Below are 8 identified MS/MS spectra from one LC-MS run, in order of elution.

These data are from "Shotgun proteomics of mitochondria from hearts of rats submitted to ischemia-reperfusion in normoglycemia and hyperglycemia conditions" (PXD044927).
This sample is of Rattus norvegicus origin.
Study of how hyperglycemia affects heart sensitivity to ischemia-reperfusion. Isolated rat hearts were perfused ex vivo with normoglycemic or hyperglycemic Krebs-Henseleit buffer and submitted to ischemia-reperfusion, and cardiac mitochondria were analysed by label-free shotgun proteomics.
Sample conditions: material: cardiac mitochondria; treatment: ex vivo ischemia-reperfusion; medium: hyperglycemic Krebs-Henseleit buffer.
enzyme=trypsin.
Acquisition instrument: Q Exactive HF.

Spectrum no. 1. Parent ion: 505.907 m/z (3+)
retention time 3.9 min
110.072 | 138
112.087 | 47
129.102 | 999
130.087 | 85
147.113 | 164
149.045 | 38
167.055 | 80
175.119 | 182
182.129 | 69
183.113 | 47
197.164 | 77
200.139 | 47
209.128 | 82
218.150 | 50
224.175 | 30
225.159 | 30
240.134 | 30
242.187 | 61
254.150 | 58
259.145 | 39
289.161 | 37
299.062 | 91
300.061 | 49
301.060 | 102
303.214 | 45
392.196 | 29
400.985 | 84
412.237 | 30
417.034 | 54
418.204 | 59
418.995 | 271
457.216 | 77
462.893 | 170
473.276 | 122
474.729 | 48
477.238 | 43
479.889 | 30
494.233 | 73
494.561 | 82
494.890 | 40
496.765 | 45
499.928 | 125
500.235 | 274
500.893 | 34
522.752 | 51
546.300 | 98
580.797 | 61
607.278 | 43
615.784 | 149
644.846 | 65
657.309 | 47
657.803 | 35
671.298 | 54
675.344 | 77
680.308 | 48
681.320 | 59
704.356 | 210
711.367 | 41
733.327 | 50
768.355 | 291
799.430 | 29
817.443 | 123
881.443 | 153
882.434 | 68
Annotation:
| m/z | ion |
|---|---|
| 175.119 | y1 +R |
| 259.145 | y4++ +RGE |
| 392.196 | y6++ +HE |
| 522.752 | y8++ +FN |
| 615.784 | y10++ +GE |
| 462.893 | y11+++ +R |
| 733.327 | b6 |
| 671.298 | b11++ |
| 500.235 | parent-NH3+++ |
| 110.072 | Imm-H |
| 112.087 | Imm-R-NH3 |
Leading candidate: ERGEFNHERGER
Probability: 0.90
Formula: C61H94N24O22

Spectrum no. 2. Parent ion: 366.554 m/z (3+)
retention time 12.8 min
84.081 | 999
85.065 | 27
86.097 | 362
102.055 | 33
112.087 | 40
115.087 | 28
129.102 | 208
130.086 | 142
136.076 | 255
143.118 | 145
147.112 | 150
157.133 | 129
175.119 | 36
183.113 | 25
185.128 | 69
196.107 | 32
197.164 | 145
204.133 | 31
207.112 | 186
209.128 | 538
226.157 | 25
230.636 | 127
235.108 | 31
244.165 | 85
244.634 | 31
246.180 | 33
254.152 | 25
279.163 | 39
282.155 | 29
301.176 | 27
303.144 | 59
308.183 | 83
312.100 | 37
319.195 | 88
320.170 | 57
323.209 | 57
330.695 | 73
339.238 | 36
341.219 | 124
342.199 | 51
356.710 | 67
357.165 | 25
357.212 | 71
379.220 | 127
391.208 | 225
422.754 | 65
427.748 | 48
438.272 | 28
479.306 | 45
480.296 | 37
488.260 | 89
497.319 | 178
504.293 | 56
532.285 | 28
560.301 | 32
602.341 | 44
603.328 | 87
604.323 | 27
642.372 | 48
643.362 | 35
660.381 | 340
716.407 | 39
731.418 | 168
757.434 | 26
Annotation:
| m/z | ion |
|---|---|
| 147.112 | y1 +K |
| 244.165 | y2 +P |
| 341.219 | y3 +P |
| 497.319 | y4 +R |
| 757.434 | b7 |
| 379.220 | b7++ |
| 427.748 | b8++ +P |
| 129.102 | y1-H2O |
| 130.086 | y1-NH3 |
| 323.209 | y3-H2O |
| 479.306 | y4-H2O |
| 480.296 | y4-NH3 |
| 143.118 | a2 |
| 84.081 | Imm-K-NH3 |
| 86.097 | Imm-L/I |
| 112.087 | Imm-R-NH3 |
Leading candidate: AVLIGM[Oxidation]RPPK
Probability: 0.85
Formula: C49H88N14O12S

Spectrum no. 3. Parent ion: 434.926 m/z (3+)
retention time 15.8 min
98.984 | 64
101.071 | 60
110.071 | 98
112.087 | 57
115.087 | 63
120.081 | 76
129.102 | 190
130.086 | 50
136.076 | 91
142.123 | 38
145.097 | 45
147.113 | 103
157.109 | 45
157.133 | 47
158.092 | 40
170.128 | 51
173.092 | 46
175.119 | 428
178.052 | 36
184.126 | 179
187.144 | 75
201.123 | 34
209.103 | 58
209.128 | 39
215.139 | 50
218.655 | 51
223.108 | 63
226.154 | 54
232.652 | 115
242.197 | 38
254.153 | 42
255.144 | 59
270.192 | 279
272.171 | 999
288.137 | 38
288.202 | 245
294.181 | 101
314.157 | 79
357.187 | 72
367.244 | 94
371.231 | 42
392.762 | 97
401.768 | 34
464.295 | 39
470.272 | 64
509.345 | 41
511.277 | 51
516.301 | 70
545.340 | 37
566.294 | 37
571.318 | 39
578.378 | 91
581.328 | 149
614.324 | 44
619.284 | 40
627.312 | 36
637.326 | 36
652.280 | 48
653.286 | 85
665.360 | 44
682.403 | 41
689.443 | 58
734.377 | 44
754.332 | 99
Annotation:
| m/z | ion |
|---|---|
| 175.119 | y1 +R |
| 272.171 | y2 +P |
| 614.324 | y5 +LND |
| 270.192 | b2 +RL |
| 367.244 | b3 +P |
| 184.126 | b3++ |
| 464.295 | b4 +P |
| 232.652 | b4++ |
| 689.443 | b6 +PK |
| 401.768 | b7++ +L |
| 516.301 | b9++ +ND |
| 157.109 | y1-H2O |
| 158.092 | y1-NH3 |
| 255.144 | y2-NH3 |
| 392.762 | b7-H2O++ |
| 242.197 | a2 |
| 226.154 | internal-PK |
| 665.360 | internal-PPKLND |
| 112.087 | Imm-R-NH3 |
Leading candidate: RLPPPKLNDPR
Probability: 0.99
Formula: C58H99N19O15

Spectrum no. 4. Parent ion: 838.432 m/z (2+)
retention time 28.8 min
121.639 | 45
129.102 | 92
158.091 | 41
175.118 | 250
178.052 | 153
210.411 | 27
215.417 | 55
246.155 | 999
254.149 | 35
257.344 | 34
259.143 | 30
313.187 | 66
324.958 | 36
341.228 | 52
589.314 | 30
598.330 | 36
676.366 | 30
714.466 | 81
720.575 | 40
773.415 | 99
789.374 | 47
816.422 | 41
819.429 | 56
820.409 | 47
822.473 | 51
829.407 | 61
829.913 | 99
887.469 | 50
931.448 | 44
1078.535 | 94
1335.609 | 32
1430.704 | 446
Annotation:
| m/z | ion |
|---|---|
| 175.118 | y1 +R |
| 246.155 | y2 +A |
| 789.374 | y8 |
| 931.448 | y10 +AA |
| 1078.535 | y11 +F |
| 1335.609 | y13 +QE |
| 341.228 | b3 +ALR |
| 598.330 | b5 +QE |
| 816.422 | b7 +FA |
| 887.469 | b8 +A |
| 1430.704 | b14 |
| 158.091 | y1-NH3 |
| 829.913 | parent-NH3++ |
Leading candidate: ALRQEFAASQAAADAR
Probability: 0.90
Formula: C70H114N24O24

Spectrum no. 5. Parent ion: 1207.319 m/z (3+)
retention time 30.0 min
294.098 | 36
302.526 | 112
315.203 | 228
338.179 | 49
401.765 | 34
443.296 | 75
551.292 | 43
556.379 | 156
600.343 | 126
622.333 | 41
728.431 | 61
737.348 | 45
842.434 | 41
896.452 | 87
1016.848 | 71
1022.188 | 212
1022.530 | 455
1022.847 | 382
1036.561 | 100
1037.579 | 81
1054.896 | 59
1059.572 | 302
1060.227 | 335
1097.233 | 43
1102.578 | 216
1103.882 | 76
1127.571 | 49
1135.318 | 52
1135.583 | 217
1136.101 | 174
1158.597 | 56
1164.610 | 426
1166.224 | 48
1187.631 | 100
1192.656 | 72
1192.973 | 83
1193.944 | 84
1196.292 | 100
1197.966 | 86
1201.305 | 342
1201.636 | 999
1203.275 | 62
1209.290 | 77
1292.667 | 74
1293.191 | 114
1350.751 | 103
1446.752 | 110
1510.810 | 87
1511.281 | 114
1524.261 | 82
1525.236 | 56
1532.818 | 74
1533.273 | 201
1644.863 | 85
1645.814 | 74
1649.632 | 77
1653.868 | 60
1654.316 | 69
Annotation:
| m/z | ion |
|---|---|
| 315.203 | y3 +PAK |
| 443.296 | y4 +K |
| 556.379 | y5 +L |
| 728.431 | y7 +GD |
| 1350.751 | y13 |
| 1292.667 | y23++ |
| 1510.810 | y27++ |
| 600.343 | b5 |
| 1036.561 | b9 |
| 1022.530 | b17++ |
| 1135.583 | b19++ +PE |
| 1446.752 | b25++ |
| 1524.261 | b27-NH3++ |
| 1644.863 | b29-NH3++ |
| 1201.305 | parent-H2O+++ |
| 1201.636 | parent-NH3+++ |
Leading candidate: VKTDRPLPENPYHSRPRPEPSPVIEGDLKPAK
Probability: 0.90
Formula: C161H259N47O48

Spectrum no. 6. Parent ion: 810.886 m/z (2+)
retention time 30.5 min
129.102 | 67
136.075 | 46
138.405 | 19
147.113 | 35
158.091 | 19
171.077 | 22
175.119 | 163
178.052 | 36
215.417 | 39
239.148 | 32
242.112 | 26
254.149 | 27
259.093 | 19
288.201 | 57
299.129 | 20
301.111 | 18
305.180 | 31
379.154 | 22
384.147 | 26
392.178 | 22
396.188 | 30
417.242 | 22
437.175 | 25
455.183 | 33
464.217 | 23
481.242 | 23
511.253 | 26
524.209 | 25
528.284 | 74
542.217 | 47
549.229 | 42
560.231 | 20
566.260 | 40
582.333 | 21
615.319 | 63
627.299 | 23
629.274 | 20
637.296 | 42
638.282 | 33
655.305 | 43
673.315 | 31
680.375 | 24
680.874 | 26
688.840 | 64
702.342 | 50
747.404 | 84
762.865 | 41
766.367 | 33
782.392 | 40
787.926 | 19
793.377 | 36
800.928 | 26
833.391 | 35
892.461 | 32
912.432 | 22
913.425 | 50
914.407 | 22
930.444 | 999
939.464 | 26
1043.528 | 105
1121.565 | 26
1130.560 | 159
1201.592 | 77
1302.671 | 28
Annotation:
| m/z | ion |
|---|---|
| 175.119 | y1 +R |
| 528.284 | y4 +PQQ |
| 615.319 | y5 +S |
| 833.391 | y7 +MS |
| 930.444 | y8 +P |
| 1043.528 | y9 +L |
| 1130.560 | y10 +S |
| 1201.592 | y11 +A |
| 158.091 | y1-NH3 |
| 912.432 | y8-H2O |
| 913.425 | y8-NH3 |
| 301.111 | b4-H2O |
| 560.231 | b7-H2O |
| 673.315 | b8-H2O |
Leading candidate: GSSSTASLPMSSPQQR
Probability: 0.99
Formula: C64H109N21O26S

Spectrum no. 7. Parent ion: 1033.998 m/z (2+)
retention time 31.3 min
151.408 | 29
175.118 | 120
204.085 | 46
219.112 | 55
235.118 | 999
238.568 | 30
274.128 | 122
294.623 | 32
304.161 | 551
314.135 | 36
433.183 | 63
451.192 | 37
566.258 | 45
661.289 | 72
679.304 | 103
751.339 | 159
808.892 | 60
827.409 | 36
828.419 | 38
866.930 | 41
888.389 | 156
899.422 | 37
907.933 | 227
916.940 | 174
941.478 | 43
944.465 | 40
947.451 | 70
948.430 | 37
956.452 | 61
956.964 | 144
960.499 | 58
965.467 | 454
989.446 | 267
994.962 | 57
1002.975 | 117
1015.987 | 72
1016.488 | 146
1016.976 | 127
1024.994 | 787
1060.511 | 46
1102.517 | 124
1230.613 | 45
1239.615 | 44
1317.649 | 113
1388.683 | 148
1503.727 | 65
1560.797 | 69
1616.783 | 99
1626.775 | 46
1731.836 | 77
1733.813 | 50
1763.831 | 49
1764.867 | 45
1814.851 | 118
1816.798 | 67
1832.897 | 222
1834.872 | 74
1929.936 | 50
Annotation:
| m/z | ion |
|---|---|
| 175.118 | y1 +R |
| 304.161 | y2 +E |
| 566.258 | y4 +FD |
| 751.339 | y6 +GQ |
| 888.389 | y7 +H |
| 989.446 | y8 +T |
| 1102.517 | y9 +I |
| 1230.613 | y10 +K |
| 1317.649 | y11 +S |
| 1388.683 | y12 +A |
| 1503.727 | y13 +D |
| 1616.783 | y14 +L |
| 808.892 | y14++ |
| 1731.836 | y15 +D |
| 1832.897 | y16 +T |
| 916.940 | y16++ |
| 1929.936 | y17 +P |
| 235.118 | b2 +HP |
| 451.192 | b4 +TD |
| 679.304 | b6 +LD |
| 965.467 | b9 +ASK |
| 1763.831 | b16 |
| 1814.851 | y16-H2O |
| 907.933 | y16-H2O++ |
| 956.452 | y17-H2O++ |
| 956.964 | y17-NH3++ |
| 433.183 | b4-H2O |
| 661.289 | b6-H2O |
| 947.451 | b9-H2O |
| 948.430 | b9-NH3 |
| 1024.994 | parent-H2O++ |
| 314.135 | internal-PTD |
Leading candidate: HPTDLDASKITHGQFDER
Probability: 0.99
Formula: C88H135N27O31

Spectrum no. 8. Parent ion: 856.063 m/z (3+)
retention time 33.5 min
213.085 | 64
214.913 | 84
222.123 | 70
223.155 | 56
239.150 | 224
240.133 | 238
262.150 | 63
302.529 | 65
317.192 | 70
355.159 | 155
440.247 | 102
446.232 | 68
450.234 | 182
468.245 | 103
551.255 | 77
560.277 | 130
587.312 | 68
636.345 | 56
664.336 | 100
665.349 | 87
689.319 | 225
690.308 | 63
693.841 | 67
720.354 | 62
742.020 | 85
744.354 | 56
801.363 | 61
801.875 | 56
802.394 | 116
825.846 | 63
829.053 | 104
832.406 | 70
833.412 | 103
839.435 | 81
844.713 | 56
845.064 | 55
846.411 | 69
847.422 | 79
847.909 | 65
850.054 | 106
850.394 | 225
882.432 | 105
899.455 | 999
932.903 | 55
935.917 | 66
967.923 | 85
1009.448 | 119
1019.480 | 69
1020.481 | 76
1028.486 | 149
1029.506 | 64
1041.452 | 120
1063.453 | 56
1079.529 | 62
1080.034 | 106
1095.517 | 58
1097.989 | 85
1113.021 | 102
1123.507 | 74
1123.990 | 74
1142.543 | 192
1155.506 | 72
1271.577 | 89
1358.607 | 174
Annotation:
| m/z | ion |
|---|---|
| 317.192 | y3 +AAR |
| 446.232 | y4 +E |
| 560.277 | y5 +N |
| 689.319 | y6 +E |
| 802.394 | y7 +I |
| 899.455 | y8 +P |
| 450.234 | y8++ |
| 1028.486 | y9 +E |
| 1142.543 | y10 +N |
| 1271.577 | y11 +E |
| 1358.607 | y12 +S |
| 801.363 | y14++ +DK |
| 967.923 | y17++ +AM[Oxidation]D |
| 1041.452 | y18++ +F |
| 1097.989 | y19++ +I |
| 1155.506 | y20++ +D |
| 882.432 | y8-NH3 |
| 935.917 | y17-CH4SO++ |
| 1009.448 | y18-CH4SO++ |
| 1123.507 | y20-CH4SO++ |
| 239.150 | b2-H2O |
| 240.133 | b2-NH3 |
| 355.159 | b3-NH3 |
| 468.245 | b4-NH3 |
| 832.406 | b7-H2O |
| 1063.453 | b9-NH3 |
| 825.846 | b14-NH3++ |
| 850.054 | parent-H2O+++ |
| 850.394 | parent-NH3+++ |
Leading candidate: QKDIFAM[Oxidation]DDKSENEPIENEAAR
Probability: 0.99
Formula: C106H168N30O42S